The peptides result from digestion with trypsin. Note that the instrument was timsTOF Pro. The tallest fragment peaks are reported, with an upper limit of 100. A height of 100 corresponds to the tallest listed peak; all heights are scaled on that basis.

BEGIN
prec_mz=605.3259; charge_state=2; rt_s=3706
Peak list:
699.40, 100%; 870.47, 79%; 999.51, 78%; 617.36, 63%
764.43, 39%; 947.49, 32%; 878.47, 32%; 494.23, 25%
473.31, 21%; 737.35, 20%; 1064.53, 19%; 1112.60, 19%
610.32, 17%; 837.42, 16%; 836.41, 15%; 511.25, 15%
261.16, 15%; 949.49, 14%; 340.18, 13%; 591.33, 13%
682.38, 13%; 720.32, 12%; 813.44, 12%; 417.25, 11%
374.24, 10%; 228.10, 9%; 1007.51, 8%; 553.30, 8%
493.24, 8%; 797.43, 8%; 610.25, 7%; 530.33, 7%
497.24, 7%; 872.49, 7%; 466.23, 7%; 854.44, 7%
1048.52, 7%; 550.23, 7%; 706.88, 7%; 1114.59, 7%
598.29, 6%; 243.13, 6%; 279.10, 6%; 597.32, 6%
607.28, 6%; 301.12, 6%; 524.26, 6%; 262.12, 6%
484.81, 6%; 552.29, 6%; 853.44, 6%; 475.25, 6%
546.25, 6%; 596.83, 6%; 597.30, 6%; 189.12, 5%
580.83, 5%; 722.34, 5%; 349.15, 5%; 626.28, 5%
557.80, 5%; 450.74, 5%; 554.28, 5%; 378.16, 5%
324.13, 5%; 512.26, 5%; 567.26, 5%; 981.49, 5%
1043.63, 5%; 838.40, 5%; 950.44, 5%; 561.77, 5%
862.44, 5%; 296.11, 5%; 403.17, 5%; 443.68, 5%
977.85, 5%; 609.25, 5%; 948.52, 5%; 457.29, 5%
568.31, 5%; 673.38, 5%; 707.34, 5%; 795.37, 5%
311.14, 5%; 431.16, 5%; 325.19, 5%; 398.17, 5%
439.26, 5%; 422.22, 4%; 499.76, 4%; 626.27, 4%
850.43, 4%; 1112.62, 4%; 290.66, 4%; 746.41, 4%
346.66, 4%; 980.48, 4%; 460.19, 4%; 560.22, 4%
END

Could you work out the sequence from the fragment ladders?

Given a precursor m/z of 605.3259 and a charge of 2+, the neutral mass equals 1208.637 Da.

y ladder, starting at 19.018 for water plus a proton, read from the C-terminus:
y2 261.16: +242.14 = a gap that could be E + L/I, or K + N
y3 374.24: +113.08 = L/I
y4 473.31: +99.07 = V
y6 699.40: +226.09 = a gap that could be E + P
y7 813.44: +114.04 = N
y8 870.47: +57.03 = G
y9 999.51: +129.04 = E
y10 1112.60: +113.09 = L/I
Step from the final y ion to the whole peptide (MH+): 97.04 = P

b-ion series, N-terminus onward, starting at 1.007 (a proton):
b 340.18: +339.17 = a gap of unknown composition
b 511.25: +171.07 = a gap that could be G + N
b 737.35: +226.10 = a gap that could be E + P
b 836.41: +99.06 = V
b 949.49: +113.08 = L/I
MH+ minus water minus the last b ion: 242.14 = a gap that could be E + L/I, or K + N

That gives PLEGN{226.10}VL{242.14}; these steps do not settle the rest. Mass does not tell L from I, so L stands for either.

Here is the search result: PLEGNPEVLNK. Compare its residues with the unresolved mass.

226.10 Da is PE, whose residues add up to 226.095.
242.14 Da is NK, whose residues add up to 242.138.
Calculated mass 1208.640 Da; observed 1208.637 Da.

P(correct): 0.99
Labelled peaks:
261.16,y2
374.24,y3
473.31,y4
699.40,y6
813.44,y7
870.47,y8
999.51,y9
1112.60,y10
340.18,b3
511.25,b5
737.35,b7
836.41,b8
949.49,b9
682.38,y6-NH3
853.44,y8-NH3
981.49,y9-H2O
493.24,b5-H2O
494.23,b5-NH3
720.32,b7-NH3
243.13,internal LE
301.12,internal EGN
398.17,internal EGNP
439.26,internal PEVL
553.30,internal PEVLN
837.42,b8 isotope